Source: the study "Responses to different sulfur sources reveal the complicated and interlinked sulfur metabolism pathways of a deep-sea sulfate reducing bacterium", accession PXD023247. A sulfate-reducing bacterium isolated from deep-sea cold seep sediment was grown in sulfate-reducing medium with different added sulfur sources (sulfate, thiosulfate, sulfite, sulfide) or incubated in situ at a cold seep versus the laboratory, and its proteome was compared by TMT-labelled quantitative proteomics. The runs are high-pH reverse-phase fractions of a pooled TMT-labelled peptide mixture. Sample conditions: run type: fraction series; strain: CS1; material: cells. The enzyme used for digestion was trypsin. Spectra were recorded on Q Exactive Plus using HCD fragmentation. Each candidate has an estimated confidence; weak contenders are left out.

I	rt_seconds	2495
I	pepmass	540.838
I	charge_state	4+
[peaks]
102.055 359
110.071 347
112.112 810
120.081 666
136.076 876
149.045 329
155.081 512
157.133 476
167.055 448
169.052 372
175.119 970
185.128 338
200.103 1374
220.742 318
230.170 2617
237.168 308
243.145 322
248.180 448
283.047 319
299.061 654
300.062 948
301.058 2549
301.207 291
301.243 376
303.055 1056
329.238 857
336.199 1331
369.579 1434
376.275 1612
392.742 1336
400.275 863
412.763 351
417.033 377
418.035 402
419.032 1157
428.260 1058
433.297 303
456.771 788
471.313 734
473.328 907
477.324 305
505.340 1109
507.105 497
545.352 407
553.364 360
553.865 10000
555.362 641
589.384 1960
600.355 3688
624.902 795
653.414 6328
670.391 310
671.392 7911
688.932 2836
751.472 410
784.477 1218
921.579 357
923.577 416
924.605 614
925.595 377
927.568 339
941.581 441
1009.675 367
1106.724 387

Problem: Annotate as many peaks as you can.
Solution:
immonium E 102.055
int AL-28 157.133
y1 175.119
int AL 185.128
int AGA 200.103
intact tag 230.170
b1 301.207
y8^3+ 369.579
b2 400.275
b3 471.313
y7^2+ 505.340
y8-17^2+ 545.352
y8^2+ 553.865
y5 555.362
y9^2+ 589.384
b4 600.355
y10^2+ 624.902
y11^2+ 653.414
b5 671.392
y12^2+ 688.932
b6 784.477
y7 1009.675
y8 1106.724

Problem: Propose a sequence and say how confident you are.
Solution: {"[+229.1629]-AVAEALAGAAPPK[+229.1629]PLVAR": "99%"}

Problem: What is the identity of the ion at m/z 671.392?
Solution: The signal at m/z 671.392 is annotated b5: the first 5 residues (AVAEA), charge 1+.

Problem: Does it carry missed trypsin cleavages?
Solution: No, none.

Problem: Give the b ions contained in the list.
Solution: b1, b2, b3, b4, b5 and b6.

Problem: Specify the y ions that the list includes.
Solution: y1, y5, y7, y8, y9, y10, y11 and y12.